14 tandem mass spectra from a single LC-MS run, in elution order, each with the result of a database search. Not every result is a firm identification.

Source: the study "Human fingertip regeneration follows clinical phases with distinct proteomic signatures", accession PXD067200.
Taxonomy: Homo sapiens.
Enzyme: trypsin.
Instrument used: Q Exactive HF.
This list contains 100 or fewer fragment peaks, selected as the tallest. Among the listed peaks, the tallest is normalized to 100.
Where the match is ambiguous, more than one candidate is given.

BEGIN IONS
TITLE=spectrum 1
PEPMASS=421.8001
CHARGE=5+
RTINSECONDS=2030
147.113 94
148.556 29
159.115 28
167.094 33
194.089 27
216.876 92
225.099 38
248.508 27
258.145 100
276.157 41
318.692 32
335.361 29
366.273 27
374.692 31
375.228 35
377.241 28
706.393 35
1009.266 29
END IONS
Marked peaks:
ion	m/z
y1+ +K	147.113
y2+ +E	276.157
y3+ +V	375.228
y6+ +MLS	706.393
y2-H2O+	258.145
Proposed sequence: DDKHEQDM[+15.9949]VNGIMLSVEK via the M+1 peak
Certainty: 0.40
Close rivals: DDKHEQDMVNGIM[+15.9949]LSVEK via the M+1 peak (confidence 0.15)
The doubt is over which residue is modified.
Neutral mass: 2103.964 Da (M+1 peak)

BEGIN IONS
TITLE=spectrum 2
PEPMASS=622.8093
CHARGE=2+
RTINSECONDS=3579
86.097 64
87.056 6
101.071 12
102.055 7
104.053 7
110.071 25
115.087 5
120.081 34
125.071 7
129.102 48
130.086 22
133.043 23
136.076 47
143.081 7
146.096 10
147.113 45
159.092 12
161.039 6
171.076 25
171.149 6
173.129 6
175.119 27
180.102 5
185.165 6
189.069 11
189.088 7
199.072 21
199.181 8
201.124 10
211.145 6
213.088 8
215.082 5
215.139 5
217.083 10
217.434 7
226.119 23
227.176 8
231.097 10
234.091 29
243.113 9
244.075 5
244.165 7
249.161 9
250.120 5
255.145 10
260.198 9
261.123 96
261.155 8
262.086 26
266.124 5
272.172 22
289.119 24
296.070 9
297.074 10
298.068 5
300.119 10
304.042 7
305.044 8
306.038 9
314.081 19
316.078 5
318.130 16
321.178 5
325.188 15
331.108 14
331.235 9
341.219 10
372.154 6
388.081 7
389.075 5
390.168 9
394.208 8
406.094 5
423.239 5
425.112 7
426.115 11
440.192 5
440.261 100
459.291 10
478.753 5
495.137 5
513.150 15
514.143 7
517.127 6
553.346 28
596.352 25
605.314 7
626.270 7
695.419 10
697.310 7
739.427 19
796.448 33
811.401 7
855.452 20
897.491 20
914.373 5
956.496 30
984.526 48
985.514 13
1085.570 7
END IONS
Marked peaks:
ion	m/z
y1+ +K	147.113
y2+ +L	260.198
y3+ +A	331.235
y4+ +Q	459.291
y5+ +H	596.352
y6+ +V	695.419
y7+ +C[+57.0215]	855.452
y8+ +T	956.496
y8++	478.753
b2+ +[+26.0157]-DF	289.119
b3+ +T	390.168
b7+	914.373
y1-H2O+	129.102
y1-NH3+	130.086
y9-H2O+	1085.570
b3-H2O+	372.154
a2+	261.123
imm. L/I	86.097
imm. Q	101.071
imm. H	110.071
imm. F	120.081
imm. C(cam)	133.043
Proposed sequence: [+26.0157]-DFTC[+57.0215]VHQALK
Certainty: 0.75
Neutral mass: 1243.604 Da

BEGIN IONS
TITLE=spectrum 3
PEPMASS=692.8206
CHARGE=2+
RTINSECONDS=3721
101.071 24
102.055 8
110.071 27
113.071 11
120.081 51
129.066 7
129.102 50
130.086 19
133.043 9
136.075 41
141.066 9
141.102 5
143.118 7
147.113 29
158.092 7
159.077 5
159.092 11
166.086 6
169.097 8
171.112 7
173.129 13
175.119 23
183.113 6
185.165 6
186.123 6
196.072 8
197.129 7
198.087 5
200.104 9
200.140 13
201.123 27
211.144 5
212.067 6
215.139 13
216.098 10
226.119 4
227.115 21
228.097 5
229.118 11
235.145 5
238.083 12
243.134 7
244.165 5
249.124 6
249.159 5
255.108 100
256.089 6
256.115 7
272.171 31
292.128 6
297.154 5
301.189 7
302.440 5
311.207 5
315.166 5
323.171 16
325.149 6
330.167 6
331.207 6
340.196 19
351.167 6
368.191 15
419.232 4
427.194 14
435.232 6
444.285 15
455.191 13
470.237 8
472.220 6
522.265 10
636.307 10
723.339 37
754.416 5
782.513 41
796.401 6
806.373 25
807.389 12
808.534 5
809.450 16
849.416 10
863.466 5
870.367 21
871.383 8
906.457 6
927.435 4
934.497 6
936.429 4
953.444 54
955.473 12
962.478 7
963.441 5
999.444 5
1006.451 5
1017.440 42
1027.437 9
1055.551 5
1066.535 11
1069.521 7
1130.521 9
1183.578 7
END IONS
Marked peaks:
ion	m/z
y1+ +R	175.119
y2+ +P	272.171
y3+ +Y	435.232
y4+ +S	522.265
y5+ +N	636.307
y6+ +S	723.339
y7+ +M[+15.9949]	870.367
y8+ +F	1017.440
y9+ +I	1130.521
b1+ +[+26.0157]-N	141.066
b2+ +N	255.108
b3+ +I	368.191
y1-NH3+	158.092
y7-CH4SO+	806.373
y8-CH4SO+	953.444
y8-H2O+	999.444
b2-NH3+	238.083
b3-NH3+	351.167
a1+	113.071
a2+	227.115
a3+	340.196
imm. F	120.081
imm. Y	136.075
Proposed sequence: [+26.0157]-NNIFM[+15.9949]SNSYPR
Certainty: 0.85
Theoretical neutral mass: 1383.6241 Da
Mass error: +1.8 ppm
Organism: Homo sapiens
Neutral mass: 1383.627 Da

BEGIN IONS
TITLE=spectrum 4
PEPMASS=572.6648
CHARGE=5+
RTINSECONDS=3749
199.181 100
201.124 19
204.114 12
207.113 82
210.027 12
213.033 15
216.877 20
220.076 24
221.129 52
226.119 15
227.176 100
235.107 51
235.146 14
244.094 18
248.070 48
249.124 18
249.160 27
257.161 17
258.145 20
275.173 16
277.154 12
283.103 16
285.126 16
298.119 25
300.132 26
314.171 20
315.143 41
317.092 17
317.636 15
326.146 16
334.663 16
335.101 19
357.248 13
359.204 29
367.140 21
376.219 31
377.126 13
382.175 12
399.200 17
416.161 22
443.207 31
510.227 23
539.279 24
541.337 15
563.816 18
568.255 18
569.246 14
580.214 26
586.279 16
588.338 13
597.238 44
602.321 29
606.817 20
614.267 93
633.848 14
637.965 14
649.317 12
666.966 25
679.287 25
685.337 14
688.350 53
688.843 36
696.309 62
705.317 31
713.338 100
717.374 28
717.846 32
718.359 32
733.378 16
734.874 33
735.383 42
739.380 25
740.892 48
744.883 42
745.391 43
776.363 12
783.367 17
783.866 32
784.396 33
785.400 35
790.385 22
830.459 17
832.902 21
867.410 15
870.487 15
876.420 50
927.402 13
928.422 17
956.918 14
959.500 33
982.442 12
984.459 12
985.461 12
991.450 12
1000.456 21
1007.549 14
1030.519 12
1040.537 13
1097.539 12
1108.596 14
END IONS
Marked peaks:
ion	m/z
y2+ +QK	275.173
y3+ +T	376.219
y4+ +Y	539.279
y5+++ +H	226.119
y6+ +N	790.385
y7+ +H[+57.0215]	984.459
y8+ +L	1097.539
y10++ +EA	649.317
y11++ +H	717.846
y12++ +M	783.367
y13++ +V	832.902
y14++ +S	876.420
y15+++ +C[+57.0215]	637.965
y16+++ +S	666.966
b2+ +WQ	315.143
y2-H2O+	257.161
y2-NH3+	258.145
y14-H2O++	867.410
y16-NH3++	991.450
b2-NH3+	298.119
b5-H2O+	597.238
b6-H2O+	696.309
parent-NH3^5	569.246
int EAL	314.171
int SC[+57.0215]S-H2O	317.092
int SC[+57.0215]S	335.101
y7+ iso1	985.461
Proposed sequence: WQEGNVFSC[+57.0215]SVMHEALH[+57.0215]NHYTQK
Certainty: 0.80
Close rivals: WQEGNVFSC[+57.0215]SVMHEALHNH[+57.0215]YTQK (confidence 0.05)
The doubt is over which residue is modified.
Organism: Homo sapiens
Neutral mass: 2858.288 Da

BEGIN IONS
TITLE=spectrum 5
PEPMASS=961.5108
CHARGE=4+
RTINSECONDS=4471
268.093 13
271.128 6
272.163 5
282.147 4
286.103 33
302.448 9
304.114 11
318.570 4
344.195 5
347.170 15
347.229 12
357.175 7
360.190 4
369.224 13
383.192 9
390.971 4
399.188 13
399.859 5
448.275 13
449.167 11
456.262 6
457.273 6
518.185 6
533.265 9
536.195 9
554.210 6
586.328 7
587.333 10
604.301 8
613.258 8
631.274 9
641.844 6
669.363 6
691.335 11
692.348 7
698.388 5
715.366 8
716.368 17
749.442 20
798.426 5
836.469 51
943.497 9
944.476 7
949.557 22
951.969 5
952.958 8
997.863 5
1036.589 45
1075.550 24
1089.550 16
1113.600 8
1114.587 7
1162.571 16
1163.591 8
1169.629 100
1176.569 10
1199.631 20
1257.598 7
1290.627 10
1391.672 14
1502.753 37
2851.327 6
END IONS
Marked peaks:
ion	m/z
y3+ +GDR	347.170
y5+ +SV	533.265
y6+ +A	604.301
y7+ +S	691.335
y11+	1075.550
y12+ +S	1162.571
y13+ +Q	1290.627
y14+ +T	1391.672
Proposed sequence: VPAQLLGLLLLWLSGARC[+57.0215]DIQMTQSPSSLSASVGDR via the M+3 peak
Certainty: 0.55
Neutral mass: 3842.014 Da (M+3 peak)

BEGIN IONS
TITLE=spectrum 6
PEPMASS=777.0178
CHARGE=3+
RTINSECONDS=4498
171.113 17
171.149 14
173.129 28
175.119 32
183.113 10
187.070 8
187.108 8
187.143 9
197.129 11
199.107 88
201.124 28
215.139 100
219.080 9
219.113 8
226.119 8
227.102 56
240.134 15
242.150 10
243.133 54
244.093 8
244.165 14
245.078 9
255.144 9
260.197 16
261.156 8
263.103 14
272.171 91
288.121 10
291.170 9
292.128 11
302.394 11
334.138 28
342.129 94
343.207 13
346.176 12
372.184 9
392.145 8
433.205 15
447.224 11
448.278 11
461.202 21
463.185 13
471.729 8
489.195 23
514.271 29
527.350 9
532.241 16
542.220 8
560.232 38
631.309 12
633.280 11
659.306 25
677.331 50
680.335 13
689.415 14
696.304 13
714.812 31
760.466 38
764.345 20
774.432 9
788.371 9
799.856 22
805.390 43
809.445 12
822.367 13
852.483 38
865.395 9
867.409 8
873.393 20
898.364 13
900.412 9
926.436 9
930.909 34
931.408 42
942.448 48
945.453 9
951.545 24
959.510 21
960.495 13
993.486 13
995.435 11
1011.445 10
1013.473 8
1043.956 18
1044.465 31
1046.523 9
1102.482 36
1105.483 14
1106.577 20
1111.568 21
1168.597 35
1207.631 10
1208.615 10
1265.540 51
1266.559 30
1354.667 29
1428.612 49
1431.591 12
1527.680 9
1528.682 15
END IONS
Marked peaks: none
Proposed sequence: none found
Neutral mass: 2328.032 Da

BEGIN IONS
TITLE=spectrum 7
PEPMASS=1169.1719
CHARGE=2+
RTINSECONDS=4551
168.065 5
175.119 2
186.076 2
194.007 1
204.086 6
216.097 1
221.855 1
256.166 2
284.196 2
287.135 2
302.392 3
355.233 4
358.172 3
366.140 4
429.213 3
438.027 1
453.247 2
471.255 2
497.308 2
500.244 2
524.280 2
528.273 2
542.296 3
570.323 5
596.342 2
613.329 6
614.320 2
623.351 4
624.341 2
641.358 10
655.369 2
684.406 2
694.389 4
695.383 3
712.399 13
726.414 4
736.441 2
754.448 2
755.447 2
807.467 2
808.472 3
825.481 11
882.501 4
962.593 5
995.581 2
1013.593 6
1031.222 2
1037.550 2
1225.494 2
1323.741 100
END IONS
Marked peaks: none
Proposed sequence: none found
Neutral mass: 2336.329 Da

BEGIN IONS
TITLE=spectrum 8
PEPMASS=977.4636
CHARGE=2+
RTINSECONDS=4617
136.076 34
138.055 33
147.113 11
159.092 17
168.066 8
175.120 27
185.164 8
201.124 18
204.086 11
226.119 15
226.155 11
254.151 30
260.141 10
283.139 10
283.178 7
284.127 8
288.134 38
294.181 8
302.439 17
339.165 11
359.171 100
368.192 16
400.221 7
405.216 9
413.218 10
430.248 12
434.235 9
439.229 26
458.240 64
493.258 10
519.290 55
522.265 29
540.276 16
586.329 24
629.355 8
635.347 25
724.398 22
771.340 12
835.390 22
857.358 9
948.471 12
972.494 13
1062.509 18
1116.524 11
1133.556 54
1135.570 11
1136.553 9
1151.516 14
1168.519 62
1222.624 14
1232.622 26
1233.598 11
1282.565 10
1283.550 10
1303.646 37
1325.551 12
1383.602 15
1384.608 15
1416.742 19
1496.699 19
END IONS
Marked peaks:
ion	m/z
y1+ +K	147.113
y5+	493.258
y7+ +YD	771.340
y11+	1168.519
y12+ +N	1282.565
y13+ +T	1383.602
y14+ +L	1496.699
b2+ +[+26.0157]-FN	288.134
b3+ +A	359.171
b4+ +V	458.240
a2+	260.141
a4+	430.248
int PQG	283.139
imm. Y	136.076
y13+ iso1	1384.608
Proposed sequence: [+26.0157]-FNAVLTNPQGDYDTSTGK
Certainty: 0.90
Theoretical neutral mass: 1952.9116 Da
Mass error: +0.5 ppm
Organism: Homo sapiens
Neutral mass: 1952.913 Da

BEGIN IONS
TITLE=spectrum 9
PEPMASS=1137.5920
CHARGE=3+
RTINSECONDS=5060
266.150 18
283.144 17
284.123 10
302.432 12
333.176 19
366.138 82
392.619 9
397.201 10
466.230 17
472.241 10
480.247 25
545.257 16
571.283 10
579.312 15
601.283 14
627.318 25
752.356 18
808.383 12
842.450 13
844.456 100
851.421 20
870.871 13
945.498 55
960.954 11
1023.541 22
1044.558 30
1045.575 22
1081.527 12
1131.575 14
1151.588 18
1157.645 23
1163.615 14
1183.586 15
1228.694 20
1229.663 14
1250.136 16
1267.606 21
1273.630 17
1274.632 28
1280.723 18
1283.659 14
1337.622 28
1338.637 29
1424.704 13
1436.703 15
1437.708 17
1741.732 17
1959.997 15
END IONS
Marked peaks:
ion	m/z
y3+ +DAK	333.176
y4+ +F	480.247
y5+ +V	579.312
y8+ +PPA	844.456
y9+ +T	945.498
y10+ +V	1044.558
y11+ +L	1157.645
y12+ +A	1228.694
b5+	601.283
b7+ +LK	842.450
b12-H2O++	627.318
b23-NH3++	1274.632
int PPA	266.150
int LKDD	472.241
Proposed sequence: ELKDDLKGDLSGHFEHLM[+15.9949]VALVTPPAVFDAK via the M+2 peak
Certainty: 0.80
Close rivals: ELKDDLKGDLSGH[+15.9949]FEHLMVALVTPPAVFDAK via the M+2 peak (confidence 0.05)
The doubt is over which residue is modified.
Organism: Homo sapiens
Neutral mass: 3409.754 Da (M+2 peak)

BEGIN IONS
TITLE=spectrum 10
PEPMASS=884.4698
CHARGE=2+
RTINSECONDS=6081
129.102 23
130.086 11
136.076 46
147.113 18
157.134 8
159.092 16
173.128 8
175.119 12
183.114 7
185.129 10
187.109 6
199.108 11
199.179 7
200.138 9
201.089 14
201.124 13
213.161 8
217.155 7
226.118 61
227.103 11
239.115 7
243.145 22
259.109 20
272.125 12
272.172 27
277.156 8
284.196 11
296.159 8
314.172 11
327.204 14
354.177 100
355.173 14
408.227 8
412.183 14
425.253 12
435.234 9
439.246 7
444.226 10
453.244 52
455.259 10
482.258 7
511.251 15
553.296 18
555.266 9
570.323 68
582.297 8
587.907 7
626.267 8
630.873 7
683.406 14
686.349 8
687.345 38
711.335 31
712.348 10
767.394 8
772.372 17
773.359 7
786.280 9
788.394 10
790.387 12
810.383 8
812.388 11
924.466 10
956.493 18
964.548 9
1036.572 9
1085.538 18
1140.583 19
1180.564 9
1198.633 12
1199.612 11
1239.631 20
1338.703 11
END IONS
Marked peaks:
ion	m/z
y2+ +VV	217.155
y5+ +PQQ	570.323
y6+ +I	683.406
b2+ +EA	201.089
b3+ +L	314.172
b7+	772.372
b9+ +LA	956.493
b10+ +E	1085.538
b11+ +I	1198.633
y3-H2O+	327.204
y5-NH3+	553.296
b3-H2O+	296.159
Proposed sequence: EALAQC[+57.0215]VLAEIPQQVV
Certainty: 0.90
Theoretical neutral mass: 1766.9237 Da
Mass error: +0.8 ppm
Organism: Homo sapiens
Neutral mass: 1766.925 Da

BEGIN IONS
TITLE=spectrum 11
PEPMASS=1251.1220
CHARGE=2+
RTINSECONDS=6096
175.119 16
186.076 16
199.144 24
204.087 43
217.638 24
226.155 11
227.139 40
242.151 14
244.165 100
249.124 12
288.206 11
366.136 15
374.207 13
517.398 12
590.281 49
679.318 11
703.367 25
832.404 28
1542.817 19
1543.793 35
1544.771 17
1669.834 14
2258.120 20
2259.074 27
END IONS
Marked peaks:
ion	m/z
y2+ +PK	244.165
y15+	1669.834
b2+ +[+26.0157]-SL	227.139
b3+ +F	374.207
b5+ +TD	590.281
b6+ +L	703.367
b7+ +E	832.404
y2-H2O+	226.155
a2+	199.144
int FT	249.124
Proposed sequence: [+26.0157]-SLFTDLEAENDVLHC[+57.0215]VAFAVPK
Certainty: 0.40
Neutral mass: 2500.229 Da

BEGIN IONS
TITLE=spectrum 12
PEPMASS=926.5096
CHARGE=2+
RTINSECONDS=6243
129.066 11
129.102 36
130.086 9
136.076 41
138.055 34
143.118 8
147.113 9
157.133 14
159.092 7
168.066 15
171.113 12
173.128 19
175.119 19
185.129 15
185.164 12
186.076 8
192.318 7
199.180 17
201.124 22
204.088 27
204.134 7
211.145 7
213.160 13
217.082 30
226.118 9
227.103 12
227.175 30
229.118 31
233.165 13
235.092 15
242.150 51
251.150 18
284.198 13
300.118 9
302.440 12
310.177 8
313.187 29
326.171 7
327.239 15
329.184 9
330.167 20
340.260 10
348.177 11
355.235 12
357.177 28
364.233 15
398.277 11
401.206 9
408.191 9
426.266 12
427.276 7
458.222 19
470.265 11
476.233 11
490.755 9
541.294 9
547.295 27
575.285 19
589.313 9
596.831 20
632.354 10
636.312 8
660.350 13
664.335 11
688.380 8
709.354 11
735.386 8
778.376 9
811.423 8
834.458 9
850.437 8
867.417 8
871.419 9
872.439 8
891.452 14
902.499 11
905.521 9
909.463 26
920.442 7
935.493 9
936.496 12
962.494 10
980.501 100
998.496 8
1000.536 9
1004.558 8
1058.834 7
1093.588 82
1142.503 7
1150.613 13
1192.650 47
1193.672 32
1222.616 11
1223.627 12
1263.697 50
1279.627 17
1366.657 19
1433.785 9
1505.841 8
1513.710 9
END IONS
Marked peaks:
ion	m/z
y2+ +DT	235.092
y3+ +L	348.177
y5+ +GA	476.233
y6+ +L	589.313
y7+ +A	660.350
b2+ +LH	251.150
b3+ +L	364.233
b6+ +ETD	709.354
b8+ +SL	909.463
b9+ +A	980.501
b9++	490.755
b10+ +L	1093.588
b10++	547.295
b11+ +V	1192.650
b11++	596.831
b12+ +A	1263.697
b12++	632.354
b14+ +LG	1433.785
y2-H2O+	217.082
y3-H2O+	330.167
y4-H2O+	401.206
y5-H2O+	458.222
b7-H2O+	778.376
b8-H2O+	891.452
b9-H2O+	962.494
int ALG	242.150
int ALV	284.198
int ALGA	313.187
int ALVA	355.235
int GALD	357.177
Proposed sequence: LHLETDSLALVALGALDT
Certainty: 0.99
Theoretical neutral mass: 1850.9989 Da
Mass error: +3.1 ppm
Neutral mass: 1851.005 Da

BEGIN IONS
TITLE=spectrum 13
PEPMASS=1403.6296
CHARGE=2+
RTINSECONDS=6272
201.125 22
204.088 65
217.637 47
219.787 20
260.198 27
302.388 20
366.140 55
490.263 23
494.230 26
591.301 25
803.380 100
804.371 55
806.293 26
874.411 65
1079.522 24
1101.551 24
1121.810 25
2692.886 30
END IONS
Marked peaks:
ion	m/z
y2+ +LK	260.198
y5+ +TDD	591.301
y7+ +PD	803.380
y8+ +A	874.411
b8+	806.293
Proposed sequence: GDQDATMSILDISMM[+15.9949]TGFAPDTDDLK via the M+2 peak
Certainty: 0.30
Close rivals: GDQDATMSILDISM[+15.9949]MTGFAPDTDDLK via the M+2 peak (confidence 0.25)
The doubt is over which residue is modified.
Neutral mass: 2805.245 Da (M+2 peak)

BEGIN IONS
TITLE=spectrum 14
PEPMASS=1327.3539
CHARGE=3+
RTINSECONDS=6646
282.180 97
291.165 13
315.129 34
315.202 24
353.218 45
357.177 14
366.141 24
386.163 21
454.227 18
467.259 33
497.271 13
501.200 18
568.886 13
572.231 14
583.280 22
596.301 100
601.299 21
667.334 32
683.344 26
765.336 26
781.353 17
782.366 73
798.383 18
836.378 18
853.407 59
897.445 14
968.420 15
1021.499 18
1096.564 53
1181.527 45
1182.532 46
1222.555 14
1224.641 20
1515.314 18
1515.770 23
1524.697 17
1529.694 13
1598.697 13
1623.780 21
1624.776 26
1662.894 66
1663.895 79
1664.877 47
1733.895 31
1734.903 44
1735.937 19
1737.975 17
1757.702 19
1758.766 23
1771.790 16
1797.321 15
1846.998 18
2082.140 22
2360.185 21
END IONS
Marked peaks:
ion	m/z
y3+ +GSK	291.165
y4+ +Y	454.227
y5+ +F	601.299
y10+	1096.564
y17+	1846.998
b3+ +[+26.0157]-AIA	282.180
b4+ +A	353.218
b5+ +N	467.259
b6+ +E	596.301
b7+ +A	667.334
b8+ +D	782.366
b9+ +A	853.407
y5-H2O+	583.280
b8-NH3+	765.336
b9-NH3+	836.378
int ANE	315.129
int ADAV	357.177
int AANE	386.163
Proposed sequence: [+26.0157]-AIAANEADAVTLDAGLVYDAYLAPNNLKPVVAEFYGSK
Certainty: 0.40
Neutral mass: 3979.040 Da